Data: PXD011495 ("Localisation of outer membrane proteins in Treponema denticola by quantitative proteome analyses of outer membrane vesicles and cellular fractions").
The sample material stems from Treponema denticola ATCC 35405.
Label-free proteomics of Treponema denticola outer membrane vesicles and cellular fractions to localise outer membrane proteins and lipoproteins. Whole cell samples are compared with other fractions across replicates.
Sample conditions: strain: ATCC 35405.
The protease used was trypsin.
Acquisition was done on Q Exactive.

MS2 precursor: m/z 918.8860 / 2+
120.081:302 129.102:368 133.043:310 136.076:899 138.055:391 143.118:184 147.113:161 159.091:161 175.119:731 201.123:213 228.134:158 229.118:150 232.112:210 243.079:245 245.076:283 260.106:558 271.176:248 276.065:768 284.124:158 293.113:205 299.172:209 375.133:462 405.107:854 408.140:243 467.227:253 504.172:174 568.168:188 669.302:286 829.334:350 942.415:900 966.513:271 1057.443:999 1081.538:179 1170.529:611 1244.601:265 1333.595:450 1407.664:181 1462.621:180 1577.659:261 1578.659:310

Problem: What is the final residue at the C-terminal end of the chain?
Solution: R, that is, arginine.

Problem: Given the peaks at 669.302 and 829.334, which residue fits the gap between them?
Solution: The two peaks differ by 160.032; this matches cysteine (C) with carbamidomethylation, residue mass 160.031.

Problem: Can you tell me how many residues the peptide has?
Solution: 14 residues long.

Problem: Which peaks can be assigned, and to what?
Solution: 175.12 y1 +R | 467.23 y3 +YE | 669.30 y5 +AM | 829.33 y6 +C(+57.02) | 942.42 y7 +L | 1057.44 y8 +D | 1170.53 y9 +I | 1333.60 y10 +Y | 1462.62 y11 +E | 1577.66 y12 +D | 260.11 b2 +VC(+57.02) | 375.13 b3 +D | 504.17 b4 +E | 232.11 a2 | 201.12 internal ID-CO | 229.12 internal ID | 245.08 internal DE | 276.07 internal C(+57.02)D | 293.11 internal EY | 405.11 internal C(+57.02)DE | 408.14 internal DEY | 568.17 internal C(+57.02)DEY | 133.04 imm. C(cam) | 136.08 imm. Y | 1578.66 y12 iso1

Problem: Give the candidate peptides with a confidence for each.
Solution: VC(+57.02)DEYIDLC(+57.02)AMYER
Conf.: 99%

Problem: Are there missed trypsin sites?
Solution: None were missed.

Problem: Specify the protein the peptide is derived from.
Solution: Carboxylesterase, putative (TDE_0187, Q73RA4), residues 82 to 95.

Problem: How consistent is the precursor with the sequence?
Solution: Calculated m/z: 918.8837; error: +2.5 ppm.